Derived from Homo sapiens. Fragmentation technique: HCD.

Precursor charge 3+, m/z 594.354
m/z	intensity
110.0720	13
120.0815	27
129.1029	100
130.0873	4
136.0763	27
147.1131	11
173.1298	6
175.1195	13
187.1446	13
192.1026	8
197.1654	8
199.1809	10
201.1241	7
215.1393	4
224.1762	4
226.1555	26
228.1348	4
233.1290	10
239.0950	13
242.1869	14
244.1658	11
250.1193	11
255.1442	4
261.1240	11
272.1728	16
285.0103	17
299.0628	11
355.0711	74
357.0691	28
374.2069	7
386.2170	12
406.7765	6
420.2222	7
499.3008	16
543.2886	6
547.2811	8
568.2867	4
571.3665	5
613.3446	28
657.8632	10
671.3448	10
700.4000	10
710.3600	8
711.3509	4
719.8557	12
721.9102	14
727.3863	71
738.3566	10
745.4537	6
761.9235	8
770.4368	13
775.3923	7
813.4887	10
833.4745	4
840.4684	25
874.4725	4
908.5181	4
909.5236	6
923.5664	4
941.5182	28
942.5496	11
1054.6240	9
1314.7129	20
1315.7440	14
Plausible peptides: {"KLPKPYITINNLNPR": "99%"}
Chemical formula: C82H137N23O21
Explained intensity: 38%
Neutral mass: 1780.040 Da
Residues whose order the peaks leave open: K1-L2, P5-I7
Ions assigned:
136.0763,imm. Y
175.1195,y1
224.1762,b2-H2O
242.1869,b2
255.1442,y2-NH3
272.1728,y2
374.2069,int PYI
386.2170,y3
499.3008,y4
613.3446,y5
657.8632,y11^2+
700.4000,int PKPYIT
710.3600,y6-NH3
721.9102,y12^2+
727.3863,y6
761.9235,y13-NH3^2+
770.4368,y13^2+
840.4684,y7
923.5664,b8-H2O
941.5182,y8
1314.7129,y11